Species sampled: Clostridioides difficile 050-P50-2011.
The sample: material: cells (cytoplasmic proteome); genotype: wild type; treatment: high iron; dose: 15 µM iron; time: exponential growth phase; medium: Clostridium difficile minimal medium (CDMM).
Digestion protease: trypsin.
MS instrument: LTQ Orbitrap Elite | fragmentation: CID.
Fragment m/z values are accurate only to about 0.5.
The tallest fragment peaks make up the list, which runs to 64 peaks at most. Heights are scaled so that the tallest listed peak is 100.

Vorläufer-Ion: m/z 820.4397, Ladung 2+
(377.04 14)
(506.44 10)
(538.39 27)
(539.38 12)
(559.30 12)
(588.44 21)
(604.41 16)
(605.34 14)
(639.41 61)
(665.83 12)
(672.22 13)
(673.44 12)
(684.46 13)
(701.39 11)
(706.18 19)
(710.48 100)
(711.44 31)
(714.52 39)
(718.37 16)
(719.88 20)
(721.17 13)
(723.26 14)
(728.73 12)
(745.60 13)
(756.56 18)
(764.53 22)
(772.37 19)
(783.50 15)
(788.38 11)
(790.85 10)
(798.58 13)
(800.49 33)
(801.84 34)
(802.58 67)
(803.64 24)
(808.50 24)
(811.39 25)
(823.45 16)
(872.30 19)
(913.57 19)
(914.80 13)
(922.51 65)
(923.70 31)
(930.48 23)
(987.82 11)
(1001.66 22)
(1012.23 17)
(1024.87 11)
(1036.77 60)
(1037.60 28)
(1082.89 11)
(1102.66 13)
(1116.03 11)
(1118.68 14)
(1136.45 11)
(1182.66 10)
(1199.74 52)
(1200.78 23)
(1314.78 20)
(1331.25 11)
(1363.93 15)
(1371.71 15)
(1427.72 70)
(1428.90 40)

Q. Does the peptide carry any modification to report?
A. No.

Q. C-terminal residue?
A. Lysine, symbol K.

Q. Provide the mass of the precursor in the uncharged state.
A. By the relation M = (m/z − 1.00728) × 2, M is 1638.865 Da.

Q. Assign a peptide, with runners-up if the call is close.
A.
1) IVGGNYNVLATDIYK	secure, 99%

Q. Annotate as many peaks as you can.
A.
538.39: y4
539.38: y4 M+1
604.41: b6
639.41: y5
701.39: b7-NH3
710.48: y6
711.44: y6 M+1
714.52: y13(2+)
718.37: b7
800.49: b8-NH3
811.39: prec-H2O(2+)
823.45: y7
913.57: b9-NH3
922.51: y8
923.70: y8 M+1
930.48: b9
1001.66: b10
1036.77: y9
1037.60: y9 M+1
1102.66: b11
1182.66: y10-NH3
1199.74: y10
1200.78: y10 M+1
1427.72: y13
1428.90: y13 M+1

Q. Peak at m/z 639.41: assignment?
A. Peak m/z 639.41 -> y5: the last 5 residues (TDIYK), charge 1+.

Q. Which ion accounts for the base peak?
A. What appears at m/z 710.48 is y6, namely the last 6 residues (ATDIYK), charge 1+.

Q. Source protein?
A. ABC-type transport system, iron-family permease (CD630_35260, Q181C5), residues 223 to 237.

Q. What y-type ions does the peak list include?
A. y4, y5, y6, y7, y8, y9, y10 and y13.